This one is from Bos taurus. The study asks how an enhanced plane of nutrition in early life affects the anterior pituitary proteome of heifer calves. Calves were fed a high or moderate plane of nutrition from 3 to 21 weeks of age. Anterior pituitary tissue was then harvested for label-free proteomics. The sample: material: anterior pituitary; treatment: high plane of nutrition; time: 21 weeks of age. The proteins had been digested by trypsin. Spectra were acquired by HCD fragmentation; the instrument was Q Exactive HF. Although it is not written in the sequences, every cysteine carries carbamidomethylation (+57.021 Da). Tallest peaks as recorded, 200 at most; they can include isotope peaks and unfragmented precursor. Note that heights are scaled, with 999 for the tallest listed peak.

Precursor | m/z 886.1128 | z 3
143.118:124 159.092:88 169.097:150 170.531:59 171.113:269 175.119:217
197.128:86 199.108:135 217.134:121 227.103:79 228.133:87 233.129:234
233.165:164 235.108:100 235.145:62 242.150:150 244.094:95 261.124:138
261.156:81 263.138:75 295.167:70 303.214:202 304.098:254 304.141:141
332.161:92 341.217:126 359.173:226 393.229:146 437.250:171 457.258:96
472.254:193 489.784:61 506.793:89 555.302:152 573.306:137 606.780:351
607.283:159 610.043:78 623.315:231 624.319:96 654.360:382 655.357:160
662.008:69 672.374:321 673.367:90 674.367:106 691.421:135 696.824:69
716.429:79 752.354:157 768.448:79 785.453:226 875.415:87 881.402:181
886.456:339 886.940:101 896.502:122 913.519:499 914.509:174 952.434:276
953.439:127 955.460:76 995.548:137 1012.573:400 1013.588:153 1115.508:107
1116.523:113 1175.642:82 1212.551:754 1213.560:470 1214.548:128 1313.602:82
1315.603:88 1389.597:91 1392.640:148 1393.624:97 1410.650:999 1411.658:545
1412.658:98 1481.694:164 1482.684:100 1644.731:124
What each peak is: 1410.650 y12 | 1212.551 y10 | 1411.658 y12 isotope | 913.519 b8 | 1213.560 y10 isotope | 1012.573 b9 | 654.360 b6-H2O | 606.780 y10++ | 672.374 b6 | 952.434 y8 | 171.113 PT-CO internal | 233.129 PY-CO internal | 623.315 y5 | 785.453 b7 | 359.173 b3 | 175.119 y1 | 472.254 b4 | 881.402 y7 | 437.250 y3 | 1481.694 y13 | 607.283 y10++ isotope | 752.354 y6 | 555.302 b5-H2O | 169.097 AP internal | 242.150 IQ internal | 1392.640 y12-H2O | 261.124 PY internal | 573.306 b5 | 995.548 b9-NH3 | 199.108 PT internal | 953.439 y8 isotope | 341.217 VIQ internal | 1644.731 y14 | 896.502 b8-NH3 | 217.134 a2 | 1115.508 y9 | 235.108 YA internal | 1412.658 y12 2nd isotope | 1393.624 y12-NH3 | 624.319 y5 isotope | 332.161 YAP internal | 228.133 NL internal | 1175.642 b10 | 1313.602 y11 | 263.138 VY internal | 696.824 y12-H2O++ | 235.145 VY-CO internal
Top candidate: PFNLTVIQVYAPTPYAEEGEVYR, 99%
PTMs: none
Molecular formula: C124H182N28O37
Calculated monoisotopic mass: 2655.3221 Da
Mass error: -2.1 ppm
Explained intensity: 72%
Bond coverage: 18 of 22
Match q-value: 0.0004
Source protein: Craniofacial development protein 2 (CFDP2, O02751)
Location: 337-359